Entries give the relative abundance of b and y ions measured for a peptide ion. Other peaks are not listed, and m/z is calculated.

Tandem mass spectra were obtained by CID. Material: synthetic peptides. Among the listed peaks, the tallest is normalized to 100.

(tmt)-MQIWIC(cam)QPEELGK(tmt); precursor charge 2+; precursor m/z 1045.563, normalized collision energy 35
<peaks>
361.2107 (I=8) = b1
376.2757 (I=6) = y1
433.2972 (I=15) = y2
489.2693 (I=35) = b2
546.3813 (I=14) = y3
602.3533 (I=32) = b3
675.4238 (I=11) = y4
744.8895 (I=6) = y10 2+
788.4327 (I=40) = b4
801.4316 (I=3) = y11 2+
804.4664 (I=6) = y5
865.4609 (I=2) = y12 2+
901.5192 (I=100) = y6
1029.5778 (I=6) = y7
1061.5474 (I=10) = b6
1189.6084 (I=71) = y8
1302.6925 (I=25) = y9
1415.7013 (I=6) = b9
1488.7719 (I=39) = y10
1544.7439 (I=7) = b10
1601.8558 (I=7) = y11
1657.8280 (I=6) = b11
1714.8494 (I=3) = b12
1729.9144 (I=4) = y12
</peaks>

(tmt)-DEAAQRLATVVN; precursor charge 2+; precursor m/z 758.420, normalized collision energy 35
<peaks>
345.1971 (I=16) = b1
450.7405 (I=3) = b6 2+
474.2397 (I=14) = b2
507.2825 (I=2) = b7 2+
542.8011 (I=9) = b8 2+
545.2769 (I=10) = b3
593.3249 (I=16) = b9 2+
616.3665 (I=8) = y6
642.8591 (I=76) = b10 2+
692.3933 (I=100) = b11 2+
744.3726 (I=3) = b5
772.4676 (I=2) = y7
900.5261 (I=4) = y8
971.5632 (I=5) = y9
1013.5577 (I=2) = b7
1042.6003 (I=6) = y10
1084.5948 (I=5) = b8
1171.6429 (I=8) = y11
1185.6425 (I=3) = b9
1284.7109 (I=4) = b10
1383.7793 (I=1) = b11
</peaks>

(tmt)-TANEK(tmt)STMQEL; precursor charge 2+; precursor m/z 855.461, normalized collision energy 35
<peaks>
331.2179 (I=3) = b1
402.2550 (I=3) = b2
501.8029 (I=7) = b5 2+
516.2979 (I=4) = b3
545.3188 (I=9) = b6 2+
595.8427 (I=17) = b7 2+
645.3405 (I=10) = b4
661.3629 (I=22) = b8 2+
725.3922 (I=62) = b9 2+
789.9135 (I=100) = b10 2+
1002.5984 (I=3) = b5
1065.5812 (I=10) = y7
1089.6305 (I=2) = b6
1190.6781 (I=2) = b7
1194.6238 (I=2) = y8
1308.6666 (I=4) = y9
1321.7186 (I=3) = b8
1379.7039 (I=5) = y10
</peaks>

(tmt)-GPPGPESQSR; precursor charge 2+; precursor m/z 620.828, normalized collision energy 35
<peaks>
175.1190 (I=3) = y1
262.1510 (I=3) = y2
287.1917 (I=46) = b1
380.6828 (I=5) = y7 2+
384.2444 (I=12) = b2
390.2096 (I=2) = y3
429.2092 (I=19) = y8 2+
477.2416 (I=83) = y4
477.7356 (I=95) = y9 2+
481.2972 (I=2) = b3
538.3187 (I=53) = b4
606.2842 (I=32) = y5
703.3369 (I=19) = y6
760.3584 (I=24) = y7
764.4140 (I=100) = b6
851.4460 (I=22) = b7
857.4112 (I=31) = y8
954.4639 (I=80) = y9
979.5046 (I=22) = b8
1066.5366 (I=27) = b9
</peaks>

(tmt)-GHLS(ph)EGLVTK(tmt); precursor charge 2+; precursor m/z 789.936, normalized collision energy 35
<peaks>
287.1917 (I=9) = b1
373.7523 (I=1) = y5 2+
376.2757 (I=42) = y1
417.1914 (I=5) = b5 2+
424.2506 (I=20) = b2
445.7022 (I=4) = b6 2+
477.3234 (I=50) = y2
502.2442 (I=3) = b7 2+
537.3347 (I=29) = b3
551.7784 (I=3) = b8 2+
576.3918 (I=35) = y3
578.3148 (I=9) = y8 2+
602.3022 (I=100) = b9 2+
646.8443 (I=8) = y9 2+
689.4759 (I=20) = y4
704.3330 (I=100) = b4
746.4974 (I=95) = y5
833.3756 (I=13) = b5
875.5400 (I=62) = y6
890.3971 (I=6) = b6
1003.4811 (I=26) = b7
1042.5383 (I=19) = y7
1102.5496 (I=32) = b8
1155.6223 (I=1) = y8
1203.5972 (I=4) = b9
1292.6813 (I=2) = y9
</peaks>

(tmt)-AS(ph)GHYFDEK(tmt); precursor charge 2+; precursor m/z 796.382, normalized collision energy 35
<peaks>
301.2073 (I=8) = b1
376.2757 (I=31) = y1
413.1783 (I=2) = b5 2+
468.2057 (I=10) = b2
505.3183 (I=100) = y2
525.2272 (I=2) = b3
608.7473 (I=3) = b8 2+
620.3453 (I=11) = y3
646.2815 (I=2) = y8 2+
662.2861 (I=11) = b4
767.4137 (I=27) = y4
825.3494 (I=12) = b5
930.4770 (I=20) = y5
972.4178 (I=5) = b6
1067.5359 (I=9) = y6
1087.4447 (I=60) = b7
1124.5574 (I=51) = y7
1216.4873 (I=17) = b8
1291.5558 (I=2) = y8
</peaks>

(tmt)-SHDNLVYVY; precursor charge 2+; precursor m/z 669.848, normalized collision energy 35
<peaks>
281.1496 (I=2) = y2
342.1692 (I=3) = b4 2+
398.7112 (I=12) = b5 2+
444.2129 (I=3) = y3
448.2454 (I=35) = b6 2+
529.7770 (I=100) = b7 2+
569.2881 (I=1) = b3
579.3113 (I=61) = b8 2+
796.4151 (I=3) = b5
895.4835 (I=21) = b6
1058.5469 (I=6) = b7
</peaks>

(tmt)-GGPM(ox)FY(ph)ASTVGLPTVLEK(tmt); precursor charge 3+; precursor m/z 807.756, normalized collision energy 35
<peaks>
344.2131 (I=1) = b2
359.2390 (I=3) = y4 2+
376.2757 (I=20) = y1
458.2893 (I=25) = y6 2+
505.3183 (I=25) = y2
514.8313 (I=6) = y7 2+
543.3420 (I=6) = y8 2+
588.3013 (I=2) = b4
592.8762 (I=2) = y9 2+
618.4024 (I=35) = y3
643.4001 (I=8) = y10 2+
686.9161 (I=4) = y11 2+
717.4708 (I=13) = y4
722.4346 (I=6) = y12 2+
735.3697 (I=8) = b5
818.5185 (I=2) = y5
843.9495 (I=4) = y13 2+
915.5712 (I=100) = y6
917.4837 (I=19) = y14 2+
978.3994 (I=3) = b6
991.0014 (I=2) = y15 2+
1028.6553 (I=6) = y7
1039.5277 (I=3) = y16 2+
1049.4365 (I=3) = b7
1068.0385 (I=3) = y17 2+
1085.6768 (I=26) = y8
1136.4685 (I=3) = b8
1184.7452 (I=1) = y9
1237.5162 (I=1) = b9
1285.7928 (I=1) = y10
1336.5846 (I=11) = b10
1393.6061 (I=2) = b11
1506.6902 (I=10) = b12
</peaks>

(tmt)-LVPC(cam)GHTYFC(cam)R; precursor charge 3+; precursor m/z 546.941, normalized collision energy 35
<peaks>
175.1190 (I=4) = y1
335.1496 (I=4) = y2
343.2543 (I=11) = b1
442.3227 (I=81) = b2
447.2469 (I=37) = b6 2+
470.7083 (I=8) = y7 2+
482.2180 (I=20) = y3
497.7707 (I=36) = b7 2+
579.3024 (I=7) = b8 2+
599.2501 (I=23) = y9 2+
645.2814 (I=73) = y4
648.7842 (I=5) = y10 2+
652.8366 (I=11) = b9 2+
699.4061 (I=20) = b4
732.8519 (I=21) = b10 2+
746.3290 (I=100) = y5
756.4276 (I=57) = b5
883.3879 (I=6) = y6
893.4865 (I=1) = b6
940.4094 (I=7) = y7
1100.4401 (I=2) = y8
1197.4928 (I=2) = y9
</peaks>